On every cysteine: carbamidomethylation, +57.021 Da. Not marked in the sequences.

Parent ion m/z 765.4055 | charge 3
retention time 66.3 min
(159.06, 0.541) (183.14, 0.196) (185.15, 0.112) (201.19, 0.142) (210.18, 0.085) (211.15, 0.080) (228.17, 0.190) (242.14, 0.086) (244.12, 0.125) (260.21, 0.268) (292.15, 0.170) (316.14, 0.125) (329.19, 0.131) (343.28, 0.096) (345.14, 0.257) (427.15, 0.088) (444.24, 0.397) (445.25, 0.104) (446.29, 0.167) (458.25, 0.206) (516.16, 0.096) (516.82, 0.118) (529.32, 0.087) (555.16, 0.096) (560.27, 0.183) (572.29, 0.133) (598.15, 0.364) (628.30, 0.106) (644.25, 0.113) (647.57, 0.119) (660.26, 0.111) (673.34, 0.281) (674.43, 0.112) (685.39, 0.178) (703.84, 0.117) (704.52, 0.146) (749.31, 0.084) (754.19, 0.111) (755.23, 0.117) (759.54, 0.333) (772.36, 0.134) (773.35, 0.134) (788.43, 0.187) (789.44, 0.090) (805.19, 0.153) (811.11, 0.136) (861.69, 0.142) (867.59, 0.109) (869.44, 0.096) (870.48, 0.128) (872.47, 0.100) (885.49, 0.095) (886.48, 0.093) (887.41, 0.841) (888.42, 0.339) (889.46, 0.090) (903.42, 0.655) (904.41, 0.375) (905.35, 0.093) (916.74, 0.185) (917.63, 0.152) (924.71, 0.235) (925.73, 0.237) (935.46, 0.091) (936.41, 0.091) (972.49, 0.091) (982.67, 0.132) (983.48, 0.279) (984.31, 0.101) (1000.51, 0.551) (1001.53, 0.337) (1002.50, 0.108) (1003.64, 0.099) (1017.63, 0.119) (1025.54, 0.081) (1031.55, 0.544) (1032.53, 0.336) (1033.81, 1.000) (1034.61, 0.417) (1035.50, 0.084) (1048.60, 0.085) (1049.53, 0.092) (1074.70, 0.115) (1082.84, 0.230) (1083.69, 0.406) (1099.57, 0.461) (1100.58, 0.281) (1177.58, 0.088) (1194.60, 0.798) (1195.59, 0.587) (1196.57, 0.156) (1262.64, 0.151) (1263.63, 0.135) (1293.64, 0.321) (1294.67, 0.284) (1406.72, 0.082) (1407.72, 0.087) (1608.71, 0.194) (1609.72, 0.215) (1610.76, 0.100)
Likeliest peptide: KVTDQISDIVYKDDLNWLK selected as M+1, probability 85% / anything else, probability 15%
Modifications: none; Calculated mass: 2292.2002 Da; Intensity explained: 69%; Backbone bonds with an ion: 16 of 18; Organism: Homo sapiens
Labelled peaks: 260.21 y(2) +LK | 446.29 y(3) +W | 560.27 y(4) +N | 673.34 y(5) +L | 788.43 y(6) +D | 903.42 y(7) +D | 1031.55 y(8) +K | 1194.60 y(9) +Y | 598.15 y(9)^2 | 1293.64 y(10) +V | 647.57 y(10)^2 | 1406.72 y(11) +I | 703.84 y(11)^2 | 1608.71 y(13) +SD | 805.19 y(13)^2 | 861.69 y(14)^2 +I | 925.73 y(15)^2 +Q | 1033.81 y(17)^2 +TD | 228.17 b(2) +KV | 329.19 b(3) +T | 444.24 b(4) +D | 572.29 b(5) +Q | 685.39 b(6) +I | 343.28 b(6)^2 | 772.36 b(7) +S | 887.41 b(8) +D | 1000.51 b(9) +I | 1099.57 b(10) +V | 1262.64 b(11) +Y | 811.11 b(14)^2 +KDD | 867.59 b(15)^2 +L | 924.71 b(16)^2 +N | 1017.63 b(17)^2 +W | 242.14 y(2)-18 | 1177.58 y(9)-17 | 210.18 b(2)-18 | 427.15 b(4)-17 | 869.44 b(8)-18 | 983.48 y(16)^2 or b(9)-17 | 159.06 immonium W | 445.25 b(4) iso1 | 674.43 y(5) iso1 | 789.44 y(6) iso1 | 888.42 b(8) iso1 | 904.41 y(7) iso1 | 1001.53 b(9) iso1 | 1032.53 y(8) iso1 | 1100.58 b(10) iso1 | 1195.59 y(9) iso1 | 1263.63 b(11) iso1 | 1294.67 y(10) iso1 | 1407.72 y(11) iso1 | 1609.72 y(13) iso1

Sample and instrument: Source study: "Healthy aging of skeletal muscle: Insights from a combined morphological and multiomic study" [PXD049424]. The sample analysed here came from Homo sapiens. Sample details: material: skeletal muscle biopsy; clinical group: healthy (no neuromuscular disorder); extract: whole tissue protein lysate, tryptic digest. Digest: trypsin. Spectra were recorded on Orbitrap Fusion Lumos using HCD fragmentation. Fragment m/z values are accurate only to about 0.5.